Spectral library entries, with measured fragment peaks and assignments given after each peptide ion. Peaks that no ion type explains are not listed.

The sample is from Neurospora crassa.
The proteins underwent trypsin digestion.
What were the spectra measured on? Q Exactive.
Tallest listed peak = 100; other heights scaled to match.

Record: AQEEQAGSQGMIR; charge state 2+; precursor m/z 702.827
moz = 101.07, i = 18, ann = imm. Q
moz = 102.06, i = 6, ann = imm. E
moz = 112.09, i = 6, ann = imm. R-NH3
moz = 129.07, i = 13, ann = int AG
moz = 158.09, i = 5, ann = y1-NH3
moz = 172.11, i = 5, ann = a2
moz = 175.12, i = 68, ann = y1
moz = 183.08, i = 65, ann = b2-NH3
moz = 200.10, i = 86, ann = b2
moz = 240.10, i = 14, ann = int QE-H2O
moz = 241.08, i = 29, ann = int EE-H2O
moz = 258.11, i = 20, ann = int QE
moz = 259.09, i = 5, ann = int EE
moz = 288.20, i = 17, ann = y2
moz = 311.13, i = 14, ann = b3-H2O
moz = 329.15, i = 25, ann = b3
moz = 369.14, i = 24, ann = int QEE-H2O
moz = 387.15, i = 15, ann = int QEE
moz = 419.25, i = 6, ann = y3
moz = 440.18, i = 6, ann = b4-H2O
moz = 458.18, i = 5, ann = b4
moz = 476.27, i = 21, ann = y4
moz = 604.32, i = 7, ann = y5
moz = 691.36, i = 23, ann = y6
moz = 731.36, i = 6, ann = y7-NH3
moz = 748.38, i = 99, ann = y7
moz = 819.41, i = 100, ann = y8
moz = 929.45, i = 7, ann = y9-H2O
moz = 930.43, i = 16, ann = y9-NH3
moz = 947.47, i = 69, ann = y9
moz = 1059.50, i = 5, ann = y10-NH3
moz = 1076.52, i = 36, ann = y10
moz = 1187.55, i = 7, ann = y11-H2O
moz = 1205.56, i = 52, ann = y11
Estimated confidence: secure

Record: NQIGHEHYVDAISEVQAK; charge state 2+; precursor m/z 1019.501
moz = 101.07, i = 24, ann = imm. Q
moz = 110.07, i = 31, ann = imm. H
moz = 129.10, i = 44, ann = y1-H2O
moz = 130.09, i = 10, ann = y1-NH3
moz = 147.11, i = 25, ann = y1
moz = 201.12, i = 8, ann = y2-NH3
moz = 217.08, i = 20, ann = int SE
moz = 218.15, i = 53, ann = y2
moz = 226.08, i = 19, ann = b2-NH3
moz = 228.13, i = 23, ann = int VQ
moz = 243.11, i = 81, ann = b2
moz = 324.13, i = 7, ann = int GHE
moz = 328.20, i = 45, ann = a3
moz = 329.18, i = 56, ann = y3-NH3
moz = 339.17, i = 7, ann = b3-NH3
moz = 346.21, i = 45, ann = y3
moz = 356.20, i = 32, ann = b3
moz = 437.22, i = 7, ann = int IGHE
moz = 445.28, i = 32, ann = y4
moz = 522.28, i = 10, ann = a5
moz = 550.27, i = 24, ann = b5
moz = 574.32, i = 8, ann = y5
moz = 597.27, i = 71, ann = b10++
moz = 624.27, i = 11, ann = b11-NH3++
moz = 632.79, i = 100, ann = b11++
moz = 661.36, i = 37, ann = y6
moz = 662.29, i = 10, ann = b6-NH3
moz = 679.32, i = 32, ann = b6
moz = 689.33, i = 21, ann = b12++
moz = 723.84, i = 35, ann = b13-H2O++
moz = 724.34, i = 20, ann = b13-NH3++
moz = 732.84, i = 25, ann = b13++
moz = 788.37, i = 19, ann = b14-H2O++
moz = 788.86, i = 7, ann = b14-NH3++
moz = 797.37, i = 11, ann = b14++
moz = 799.35, i = 7, ann = b7-NH3
moz = 816.37, i = 26, ann = b7
moz = 845.46, i = 25, ann = y8
moz = 951.43, i = 21, ann = a8
moz = 960.48, i = 23, ann = y9
moz = 979.42, i = 22, ann = b8
moz = 1010.97, i = 10, ann = precursor-NH3++
moz = 1078.50, i = 11, ann = b9
moz = 1193.52, i = 9, ann = b10
moz = 1264.55, i = 23, ann = b11
moz = 1359.67, i = 23, ann = y12
moz = 1377.64, i = 22, ann = b12
Estimated confidence: secure

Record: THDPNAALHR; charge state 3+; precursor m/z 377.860
moz = 110.07, i = 66, ann = imm. H
moz = 112.09, i = 5, ann = imm. R-NH3
moz = 115.09, i = 12, ann = int AA-CO
moz = 143.08, i = 16, ann = int AA
moz = 156.59, i = 6, ann = y2++
moz = 158.09, i = 11, ann = y1-NH3
moz = 175.12, i = 100, ann = y1
moz = 212.10, i = 15, ann = int PN
moz = 239.11, i = 35, ann = b2
moz = 251.15, i = 5, ann = int LH
moz = 253.09, i = 15, ann = int HD
moz = 295.15, i = 17, ann = y2-NH3
moz = 312.18, i = 58, ann = y2
moz = 336.13, i = 10, ann = b3-H2O
moz = 354.14, i = 47, ann = b3
moz = 354.18, i = 4, ann = int PNAA
moz = 381.20, i = 4, ann = y7-NH3++
moz = 425.26, i = 54, ann = y3
moz = 451.19, i = 6, ann = b4
moz = 464.19, i = 4, ann = int HDPN
moz = 496.30, i = 37, ann = y4
moz = 565.24, i = 19, ann = b5
moz = 567.33, i = 10, ann = y5
moz = 636.27, i = 14, ann = b6
Estimated confidence: secure